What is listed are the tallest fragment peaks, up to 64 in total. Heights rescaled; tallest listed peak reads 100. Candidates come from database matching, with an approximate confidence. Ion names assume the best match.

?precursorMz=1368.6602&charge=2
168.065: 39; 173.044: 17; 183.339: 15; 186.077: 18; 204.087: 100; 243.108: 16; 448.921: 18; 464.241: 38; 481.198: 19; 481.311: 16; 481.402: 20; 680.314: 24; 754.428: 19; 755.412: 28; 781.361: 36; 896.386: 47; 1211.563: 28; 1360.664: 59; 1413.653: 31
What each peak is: 464.241: y4; 680.314: y6; 781.361: y7; 896.386: y8; 1211.563: y11; 1413.653: y13; 754.428: b7
Peptide matches:
  KNQLAAQIQEAQAMLAMDTSETSEK (fairly confident)
Modifications: none | Error: -1.7 ppm | Backbone bonds with an ion: 7 of 24 | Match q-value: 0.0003 | Species: Mus musculus | Measured neutral mass: 2735.306 Da | Residues whose order the peaks leave open: K1-Q7, I8-Q12, A13-M14, L15-M17, S20-E21, T22-K25

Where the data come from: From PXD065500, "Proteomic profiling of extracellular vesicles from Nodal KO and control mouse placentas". The sample was obtained from Mus musculus. The proteins were cleaved with trypsin. Tandem mass spectra were obtained on Orbitrap Fusion.